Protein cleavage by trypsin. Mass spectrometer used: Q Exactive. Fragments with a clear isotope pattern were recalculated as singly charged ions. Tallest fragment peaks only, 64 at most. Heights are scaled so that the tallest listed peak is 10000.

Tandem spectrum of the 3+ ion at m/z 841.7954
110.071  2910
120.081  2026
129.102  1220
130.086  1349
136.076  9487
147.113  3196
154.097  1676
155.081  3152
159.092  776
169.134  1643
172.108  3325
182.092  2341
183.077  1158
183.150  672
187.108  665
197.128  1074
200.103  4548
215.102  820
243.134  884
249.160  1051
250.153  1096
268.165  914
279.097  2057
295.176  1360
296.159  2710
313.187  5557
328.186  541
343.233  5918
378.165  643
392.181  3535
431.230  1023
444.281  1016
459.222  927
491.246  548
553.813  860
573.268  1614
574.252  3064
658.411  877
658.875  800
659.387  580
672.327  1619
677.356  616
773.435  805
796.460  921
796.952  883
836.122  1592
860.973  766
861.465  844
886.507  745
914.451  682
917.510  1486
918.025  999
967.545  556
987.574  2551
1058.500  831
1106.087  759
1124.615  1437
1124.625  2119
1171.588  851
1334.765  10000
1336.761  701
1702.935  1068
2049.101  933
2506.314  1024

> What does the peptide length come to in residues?
A total of 23 residues.

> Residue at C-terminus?
Lysine, K.

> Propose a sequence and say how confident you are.
QALYDVLESGLPLHTLDITTPVK (near certain)

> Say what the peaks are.
1334.77 (y12), 136.08 (immonium Y), 343.23 (y3), 313.19 (b3), 200.10 (b2), 392.18 (int LYD), 172.11 (a2), 147.11 (y1), 574.25 (b5-NH3), 110.07 (immonium H), 296.16 (b3-NH3), 987.57 (y9), 182.09 (b2-H2O), 1124.63 (y10), 279.10 (int YD), 169.13 (int PV-CO), 672.33 (b6-H2O), 573.27 (b5-H2O), 836.12 (precursor-NH3^3), 917.51 (y17^2), 295.18 (b3-H2O), 130.09 (y1-NH3), 129.10 (y1-H2O), 183.08 (b2-NH3), 197.13 (int PV), 1702.94 (y16-H2O), 444.28 (y4), 459.22 (b4-NH3), 796.46 (y15^2), 268.17 (int GLP), 243.13 (int LE), 658.41 (y6), 553.81 (y10-H2O^2), 1171.59 (b11-H2O), 1058.50 (b10-H2O), 215.10 (int DV), 773.44 (y7), 658.88 (y12-H2O^2), 860.97 (y16^2), 1106.09 (y20^2), 886.51 (y8), 914.45 (b8-H2O), 187.11 (int DV-CO), 378.17 (int YDV), 677.36 (int PLHTLD), 491.25 (int LYDV), 328.19 (int DVL)

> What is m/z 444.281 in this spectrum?
Peak at m/z 444.281, assigned y4: the last 4 residues (TPVK), charge 1+.

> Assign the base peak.
It is y12 at m/z 1334.765: the last 12 residues (PLHTLDITTPVK), charge 1+.

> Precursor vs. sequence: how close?
The expected m/z is 841.7950, making the error +0.5 ppm.

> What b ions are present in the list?
b2 and b3.